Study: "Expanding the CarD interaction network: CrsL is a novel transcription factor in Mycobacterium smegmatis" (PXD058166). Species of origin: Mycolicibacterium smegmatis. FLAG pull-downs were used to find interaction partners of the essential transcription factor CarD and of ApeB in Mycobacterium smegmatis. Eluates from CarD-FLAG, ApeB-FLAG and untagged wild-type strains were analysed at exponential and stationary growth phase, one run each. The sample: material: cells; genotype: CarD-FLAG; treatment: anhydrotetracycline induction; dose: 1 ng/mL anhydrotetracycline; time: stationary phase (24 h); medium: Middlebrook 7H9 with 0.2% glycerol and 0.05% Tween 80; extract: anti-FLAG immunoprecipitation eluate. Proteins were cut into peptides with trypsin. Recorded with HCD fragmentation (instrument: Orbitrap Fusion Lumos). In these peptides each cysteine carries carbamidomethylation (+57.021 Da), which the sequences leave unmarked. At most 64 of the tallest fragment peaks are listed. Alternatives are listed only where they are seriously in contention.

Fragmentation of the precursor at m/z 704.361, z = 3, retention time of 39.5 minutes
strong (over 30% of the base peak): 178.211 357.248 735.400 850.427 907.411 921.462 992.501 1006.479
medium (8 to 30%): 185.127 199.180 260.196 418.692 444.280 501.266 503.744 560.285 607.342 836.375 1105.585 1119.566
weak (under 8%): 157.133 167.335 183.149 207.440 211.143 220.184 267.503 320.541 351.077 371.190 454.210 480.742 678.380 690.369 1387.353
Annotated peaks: y2 (260.196), y3 (357.248), y4 (444.280), y5 (607.342), y6 (678.380), y7 (735.400), y8 (850.427), y9 (921.462), y10 (992.501), y11 (1105.585), b5 (501.266), b8 (836.375), b8²⁺ (418.692), b9 (907.411), b9²⁺ (454.210), b10 (1006.479), b10²⁺ (503.744), b11 (1119.566), b11²⁺ (560.285), int(IA-CO) (157.133), int(PI-CO) (183.149), int(IA) (185.127), int(PI) (211.143), int(IAAD) (371.190)
Ranking:
1. SGEKVYGDAVIAADGAYSPIK, probability 99%
Modified residues: none; Elemental formula: C94H147N23O32; Calculated monoisotopic mass: 2110.0582 Da; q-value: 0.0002; Protein match: Geranylgeranyl reductase (MSMEI_0998, I7G7T9); Residues: 143-163; Neutral mass: 2110.061 Da; Stretches of unproven order: S1-V5, Y6-D8, I20-K21